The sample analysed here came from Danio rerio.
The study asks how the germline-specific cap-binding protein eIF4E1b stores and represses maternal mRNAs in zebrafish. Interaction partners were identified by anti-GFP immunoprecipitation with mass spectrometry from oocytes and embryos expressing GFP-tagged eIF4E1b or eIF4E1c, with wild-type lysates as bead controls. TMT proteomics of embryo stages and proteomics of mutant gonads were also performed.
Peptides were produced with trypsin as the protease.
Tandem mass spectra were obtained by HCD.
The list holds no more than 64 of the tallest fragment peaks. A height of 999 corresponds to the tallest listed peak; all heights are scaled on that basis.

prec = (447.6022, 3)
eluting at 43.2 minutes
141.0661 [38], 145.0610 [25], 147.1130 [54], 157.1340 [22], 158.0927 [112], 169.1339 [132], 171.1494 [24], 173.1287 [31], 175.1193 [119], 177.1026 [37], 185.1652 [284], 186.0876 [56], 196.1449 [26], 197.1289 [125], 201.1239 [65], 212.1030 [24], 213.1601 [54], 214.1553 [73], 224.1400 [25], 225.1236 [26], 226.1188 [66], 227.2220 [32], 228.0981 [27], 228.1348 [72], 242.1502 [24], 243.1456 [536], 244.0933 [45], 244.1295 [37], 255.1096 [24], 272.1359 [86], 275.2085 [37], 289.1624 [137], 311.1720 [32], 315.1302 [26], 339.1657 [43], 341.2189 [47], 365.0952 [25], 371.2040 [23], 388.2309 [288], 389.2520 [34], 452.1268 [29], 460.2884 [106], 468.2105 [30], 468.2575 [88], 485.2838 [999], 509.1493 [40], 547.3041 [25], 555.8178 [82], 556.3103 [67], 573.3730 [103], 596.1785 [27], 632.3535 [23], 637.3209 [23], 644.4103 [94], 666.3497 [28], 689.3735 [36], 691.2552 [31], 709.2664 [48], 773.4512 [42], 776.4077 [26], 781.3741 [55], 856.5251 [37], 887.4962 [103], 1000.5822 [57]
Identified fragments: 147.1130 y1 +K | 275.2085 y2 +K | 389.2520 y3 +N | 460.2884 y4 +A | 573.3730 y5 +L | 644.4103 y6 +A | 773.4512 y7 +E | 887.4962 y8 +N | 1000.5822 y9 +L | 213.1601 b2 +LV | 341.2189 b3 +Q | 555.8178 y10-H2O++ | 556.3103 y10-NH3++ | 185.1652 a2 | 315.1302 NEA internal
Candidate: LVQLNEALANKK
Match confidence: 99%
Monoisotopic mass: 1339.7823 Da
Error: +1.8 ppm
Explained intensity: 23%
Bond coverage: 10 of 11
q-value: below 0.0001
Species: Danio rerio
Observed mass: 1339.785 Da
Order taken from the database: L1-V2